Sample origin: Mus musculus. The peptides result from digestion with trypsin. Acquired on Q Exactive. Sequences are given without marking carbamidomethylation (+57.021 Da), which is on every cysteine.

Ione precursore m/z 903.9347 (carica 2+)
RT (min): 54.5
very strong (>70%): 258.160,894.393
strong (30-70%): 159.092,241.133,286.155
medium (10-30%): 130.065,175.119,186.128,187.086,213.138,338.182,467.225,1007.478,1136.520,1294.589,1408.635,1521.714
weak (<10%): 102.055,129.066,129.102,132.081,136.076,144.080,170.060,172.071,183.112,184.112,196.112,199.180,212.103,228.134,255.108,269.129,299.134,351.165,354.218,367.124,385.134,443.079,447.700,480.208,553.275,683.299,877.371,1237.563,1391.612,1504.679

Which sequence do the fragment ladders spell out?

A precursor at m/z 903.9347 with charge 2+ means a neutral mass of 1805.855 Da.

y series, read from the C-terminus, starting from water plus a proton (19.018):
y1 175.119: +156.101 = R
y2 338.182: +163.063 = Y
y3 467.225: +129.043 = E
y5 683.299: +216.074 = a gap consistent with D + T, or E + S
y7 894.393: +211.094 = a gap consistent with N + P
y8 1007.478: +113.085 = L/I
y9 1136.520: +129.042 = E
y10 1237.563: +101.043 = T
y11 1294.589: +57.026 = G
y12 1408.635: +114.046 = N
y13 1521.714: +113.079 = L/I
Taking the last y ion from MH+ leaves 285.15 = a gap consistent with E + R, or V + W

Reading, N- to C-terminus: [gap 285.15]LNGTEL[gap 211.094][gap 216.074]EYR (unresolved stretches are given as masses). I and L are not distinguished.

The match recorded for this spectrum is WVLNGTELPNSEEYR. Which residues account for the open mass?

WV weighs 285.148, for the gap of 285.15.
PN weighs 211.096, for the gap of 211.094.
SE weighs 216.075, for the gap of 216.074.
The whole peptide comes to 1805.858 Da, against 1805.855 measured.

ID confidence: almost certain, 99%
Peak labels: E immonium = 102.055; Y immonium = 136.076; W immonium = 159.092; int. NG = 172.071; y_1 = 175.119; int. PN = 212.103; int. LN = 228.134; a_2 = 258.160; b_2 = 286.155; int. PNS = 299.134; y_2 = 338.182; y_7++ = 447.700; y_3 = 467.225; b_5-NH3 = 553.275; y_5 = 683.299; y_7-NH3 = 877.371; y_7 = 894.393; y_8 = 1007.478; y_9 = 1136.520; y_10 = 1237.563; y_11 = 1294.589; y_12-NH3 = 1391.612; y_12 = 1408.635; y_13-NH3 = 1504.679; y_13 = 1521.714